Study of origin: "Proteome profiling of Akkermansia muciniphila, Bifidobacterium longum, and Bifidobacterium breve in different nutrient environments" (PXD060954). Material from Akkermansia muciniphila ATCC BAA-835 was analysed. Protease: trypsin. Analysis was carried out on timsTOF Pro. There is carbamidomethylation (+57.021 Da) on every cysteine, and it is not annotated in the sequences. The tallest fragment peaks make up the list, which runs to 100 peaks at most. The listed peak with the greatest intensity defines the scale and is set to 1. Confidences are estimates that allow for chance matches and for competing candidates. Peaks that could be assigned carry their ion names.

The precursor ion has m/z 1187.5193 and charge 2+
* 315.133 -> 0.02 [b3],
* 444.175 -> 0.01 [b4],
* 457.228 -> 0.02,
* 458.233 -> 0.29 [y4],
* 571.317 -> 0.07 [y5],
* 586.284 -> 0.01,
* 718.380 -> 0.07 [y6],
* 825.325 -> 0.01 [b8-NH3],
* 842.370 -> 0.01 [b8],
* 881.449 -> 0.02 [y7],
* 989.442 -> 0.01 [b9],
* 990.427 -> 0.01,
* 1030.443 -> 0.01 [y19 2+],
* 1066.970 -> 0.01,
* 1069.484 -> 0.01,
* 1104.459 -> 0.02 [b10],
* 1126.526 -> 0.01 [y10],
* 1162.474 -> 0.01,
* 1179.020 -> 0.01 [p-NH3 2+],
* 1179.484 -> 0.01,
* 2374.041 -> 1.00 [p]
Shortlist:
#1 NEAEGLNNFDGSGGMYFLPGER (0.90)
Chemical formula: C102H148N28O36S; Calculated monoisotopic mass: 2373.0332 Da; Mass error: -3.8 ppm; Intensity explained: 95%; Backbone bonds with an ion: 10 of 21; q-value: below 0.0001; Species: Akkermansia muciniphila